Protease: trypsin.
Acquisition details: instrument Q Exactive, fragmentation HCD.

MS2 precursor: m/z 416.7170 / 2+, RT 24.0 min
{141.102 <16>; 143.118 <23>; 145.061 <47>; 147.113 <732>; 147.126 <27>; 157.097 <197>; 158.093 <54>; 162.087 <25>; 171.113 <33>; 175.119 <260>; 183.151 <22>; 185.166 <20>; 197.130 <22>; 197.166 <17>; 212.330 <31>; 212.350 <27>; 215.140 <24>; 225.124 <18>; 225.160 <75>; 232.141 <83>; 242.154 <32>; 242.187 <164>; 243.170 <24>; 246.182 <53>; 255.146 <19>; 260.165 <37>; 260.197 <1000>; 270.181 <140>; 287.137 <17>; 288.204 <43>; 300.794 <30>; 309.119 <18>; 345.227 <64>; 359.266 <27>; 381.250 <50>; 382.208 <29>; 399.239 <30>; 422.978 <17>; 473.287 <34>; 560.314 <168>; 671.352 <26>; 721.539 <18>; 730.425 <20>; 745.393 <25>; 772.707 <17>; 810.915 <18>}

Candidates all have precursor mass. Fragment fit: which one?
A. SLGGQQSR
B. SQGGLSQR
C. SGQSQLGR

Answer: C

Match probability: 99%
What each peak is: y1 at 175.119 | y5 at 560.314 | y2 at 232.141 | y3 at 345.227 | y1-NH3 at 158.093 | b2 at 145.061 | y4 at 473.287 | y6-NH3 at 671.352 | y7 at 745.393